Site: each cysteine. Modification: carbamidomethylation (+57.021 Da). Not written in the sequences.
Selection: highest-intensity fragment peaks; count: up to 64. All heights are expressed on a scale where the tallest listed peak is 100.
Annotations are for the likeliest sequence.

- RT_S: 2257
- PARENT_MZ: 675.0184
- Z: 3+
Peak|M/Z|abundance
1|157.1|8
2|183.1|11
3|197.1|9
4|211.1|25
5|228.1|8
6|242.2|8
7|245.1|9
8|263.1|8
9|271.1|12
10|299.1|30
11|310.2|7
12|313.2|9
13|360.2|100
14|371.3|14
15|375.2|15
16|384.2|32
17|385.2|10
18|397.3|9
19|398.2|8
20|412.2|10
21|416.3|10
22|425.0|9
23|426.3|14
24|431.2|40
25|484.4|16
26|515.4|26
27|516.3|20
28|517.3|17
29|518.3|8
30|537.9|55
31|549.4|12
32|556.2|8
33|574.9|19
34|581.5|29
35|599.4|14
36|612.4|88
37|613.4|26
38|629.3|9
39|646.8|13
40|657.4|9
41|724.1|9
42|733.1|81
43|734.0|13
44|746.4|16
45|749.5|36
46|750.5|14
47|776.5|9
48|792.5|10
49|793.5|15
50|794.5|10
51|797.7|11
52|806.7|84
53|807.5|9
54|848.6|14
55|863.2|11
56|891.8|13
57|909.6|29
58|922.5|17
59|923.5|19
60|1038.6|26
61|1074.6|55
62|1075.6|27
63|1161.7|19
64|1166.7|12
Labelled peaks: y4 (416.3); y5 (515.4); y6 (612.4); y7 (749.5); y7^2+ (375.2); y8 (848.6); y8^2+ (425.0); y10 (1074.6); y10^2+ (537.9); y11 (1161.7); y11^2+ (581.5); y12^2+ (646.8); y14^2+ (733.1); y15^2+ (806.7); y16^2+ (863.2); y17^2+ (891.8); b3 (242.2); b4 (299.1); b5 (412.2); y1-H2O (157.1); y14-H2O^2+ (724.1); b7-NH3 (657.4); a5 (384.2); y6 13C (613.4); y7 13C (750.5); y10 13C (1075.6)
Proposed sequence: AGIGIFN(deam)GMSPEVHPVALGR
Match probability: 95%
Lower-ranked matches: none in contention
Modified residues: deamidation on N7 | Calculated monoisotopic mass: 2022.0357 Da | Matched intensity: 55% | Bond coverage: 12 of 19 | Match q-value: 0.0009 | Residues the ladder does not order: A1-I3, N7-G8, P11-E12, A17-R20

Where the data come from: Sample conditions: organism: enrichment culture (Acetobacterium wieringae and Comamonas sp.); material: cells; medium: H2/bicarbonate minimal medium; treatment: isoprene; time: 10 days. Enzyme used for proteolysis: trypsin. The peptide ions were fragmented by HCD; the mass spectrometer was Orbitrap Fusion Lumos. Fragment m/z values are accurate only to about 0.5.